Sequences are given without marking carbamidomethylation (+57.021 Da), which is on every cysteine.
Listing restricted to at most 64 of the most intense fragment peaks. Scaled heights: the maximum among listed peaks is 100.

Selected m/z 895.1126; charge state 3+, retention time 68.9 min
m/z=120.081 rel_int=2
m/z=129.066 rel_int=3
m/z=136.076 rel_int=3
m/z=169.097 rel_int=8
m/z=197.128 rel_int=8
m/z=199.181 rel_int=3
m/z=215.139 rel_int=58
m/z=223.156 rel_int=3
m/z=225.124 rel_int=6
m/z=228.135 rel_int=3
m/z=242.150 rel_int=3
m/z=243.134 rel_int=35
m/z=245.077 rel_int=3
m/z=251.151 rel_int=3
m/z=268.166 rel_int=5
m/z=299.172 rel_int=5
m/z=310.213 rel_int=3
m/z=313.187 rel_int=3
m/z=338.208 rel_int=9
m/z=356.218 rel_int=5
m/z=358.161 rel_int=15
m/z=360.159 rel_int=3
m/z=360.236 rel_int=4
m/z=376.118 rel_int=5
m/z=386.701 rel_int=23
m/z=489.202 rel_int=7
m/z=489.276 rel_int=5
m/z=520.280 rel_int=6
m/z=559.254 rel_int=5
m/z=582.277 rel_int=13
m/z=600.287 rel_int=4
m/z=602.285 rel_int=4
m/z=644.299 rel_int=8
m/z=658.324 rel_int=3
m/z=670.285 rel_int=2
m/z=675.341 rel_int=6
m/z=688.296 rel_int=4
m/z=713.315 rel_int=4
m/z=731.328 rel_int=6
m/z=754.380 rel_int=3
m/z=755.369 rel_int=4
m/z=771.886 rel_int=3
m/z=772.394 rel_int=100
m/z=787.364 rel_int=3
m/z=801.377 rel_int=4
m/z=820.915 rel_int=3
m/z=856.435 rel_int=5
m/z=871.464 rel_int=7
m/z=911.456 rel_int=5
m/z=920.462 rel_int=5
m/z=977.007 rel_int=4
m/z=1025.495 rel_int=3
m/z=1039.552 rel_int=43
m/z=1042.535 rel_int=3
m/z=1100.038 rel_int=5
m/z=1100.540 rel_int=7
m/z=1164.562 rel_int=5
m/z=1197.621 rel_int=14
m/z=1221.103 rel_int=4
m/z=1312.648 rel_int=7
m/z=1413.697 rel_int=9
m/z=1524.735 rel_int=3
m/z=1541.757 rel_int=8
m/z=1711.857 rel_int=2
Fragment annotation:
| m/z | ion |
|---|---|
| 169.097 | int. PA |
| 197.128 | int. VP |
| 215.139 | a2 |
| 225.124 | b2-H2O |
| 228.135 | int. VQ |
| 242.150 | int. IQ |
| 243.134 | b2 |
| 245.077 | int. ED |
| 268.166 | int. PAV |
| 299.172 | int. QAV |
| 313.187 | int. IQA |
| 338.208 | b3-H2O |
| 356.218 | b3 |
| 358.161 | int. IED |
| 360.159 | int. DMI |
| 360.236 | y3 |
| 376.118 | int. EDM |
| 386.701 | y7 2+ |
| 489.202 | int. IEDM |
| 489.276 | y4 |
| 520.280 | y10 2+ |
| 582.277 | b5-H2O |
| 600.287 | b5 |
| 675.341 | y6 |
| 713.315 | b6-H2O |
| 731.328 | b6 |
| 754.380 | y7-H2O |
| 755.369 | y7-NH3 |
| 772.394 | y7 |
| 820.915 | y16 2+ |
| 856.435 | y17 2+ |
| 871.464 | y8 |
| 911.456 | y18-H2O 2+ |
| 920.462 | y18 2+ |
| 977.007 | y19 2+ |
| 1025.495 | b9-H2O |
| 1039.552 | y10 |
| 1042.535 | y20 2+ |
| 1100.038 | y21 2+ |
| 1100.540 | y21 2+ isotope |
| 1164.562 | y22 2+ |
| 1197.621 | y12 |
| 1221.103 | y23 2+ |
| 1312.648 | y13 |
| 1413.697 | y14 |
| 1524.735 | y15-NH3 |
| 1541.757 | y15 |
| 1711.857 | y17 |
Best match: EIIEDMIQAVQTN[Deamidated]GTPAVPGEEGRK [secure]
Modifications: deamidation on N13
Calculated monoisotopic mass: 2682.3171 Da
Cleavages seen: 18 of 24
Protein match: Gfo/Idh/MocA family oxidoreductase (GQ588_13370, A0A857DLT1)
Protein positions: 298-322
Species: Dehalobacter restrictus

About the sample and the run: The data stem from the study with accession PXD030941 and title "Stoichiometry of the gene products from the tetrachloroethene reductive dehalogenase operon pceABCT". In terms of species, the sample is from Dehalobacter restrictus. The protease here was trypsin. The spectra come from Orbitrap Exploris 480, and fragmentation was by HCD.